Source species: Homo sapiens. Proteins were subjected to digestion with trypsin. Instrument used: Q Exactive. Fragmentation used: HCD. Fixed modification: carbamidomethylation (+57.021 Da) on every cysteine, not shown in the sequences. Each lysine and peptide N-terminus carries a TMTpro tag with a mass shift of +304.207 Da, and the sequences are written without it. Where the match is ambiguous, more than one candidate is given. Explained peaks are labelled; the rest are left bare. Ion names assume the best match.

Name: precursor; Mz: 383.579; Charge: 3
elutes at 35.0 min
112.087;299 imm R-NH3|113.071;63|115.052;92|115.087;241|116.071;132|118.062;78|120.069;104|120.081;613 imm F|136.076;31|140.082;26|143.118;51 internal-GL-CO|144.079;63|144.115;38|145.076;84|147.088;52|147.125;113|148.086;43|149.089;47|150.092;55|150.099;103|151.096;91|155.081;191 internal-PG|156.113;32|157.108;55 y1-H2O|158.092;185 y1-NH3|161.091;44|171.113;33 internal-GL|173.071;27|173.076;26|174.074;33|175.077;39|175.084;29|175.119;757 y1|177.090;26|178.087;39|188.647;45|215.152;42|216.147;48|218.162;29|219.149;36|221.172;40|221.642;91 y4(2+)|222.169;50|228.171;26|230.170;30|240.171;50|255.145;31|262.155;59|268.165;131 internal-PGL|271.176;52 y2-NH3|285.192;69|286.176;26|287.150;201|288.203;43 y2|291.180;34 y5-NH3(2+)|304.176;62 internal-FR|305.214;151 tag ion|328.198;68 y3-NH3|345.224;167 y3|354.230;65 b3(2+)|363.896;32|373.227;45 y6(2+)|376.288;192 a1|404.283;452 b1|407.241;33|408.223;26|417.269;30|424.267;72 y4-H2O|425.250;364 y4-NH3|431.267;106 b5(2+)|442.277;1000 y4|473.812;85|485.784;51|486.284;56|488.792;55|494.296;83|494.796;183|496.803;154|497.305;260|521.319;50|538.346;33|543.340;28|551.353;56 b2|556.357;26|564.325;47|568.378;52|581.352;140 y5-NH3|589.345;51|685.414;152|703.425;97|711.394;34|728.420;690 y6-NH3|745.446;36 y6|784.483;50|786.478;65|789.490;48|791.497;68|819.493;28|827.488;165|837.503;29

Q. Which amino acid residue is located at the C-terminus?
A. R, that is, arginine.

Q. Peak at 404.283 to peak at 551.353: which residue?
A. Peak-to-peak difference 147.070; matches phenylalanine (F), residue mass 147.068.

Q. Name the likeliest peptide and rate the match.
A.
* VFRPGLR | 99%

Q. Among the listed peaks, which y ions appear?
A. y1, y2, y3, y4 and y6.

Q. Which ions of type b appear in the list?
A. b1, b2, b3 and b5.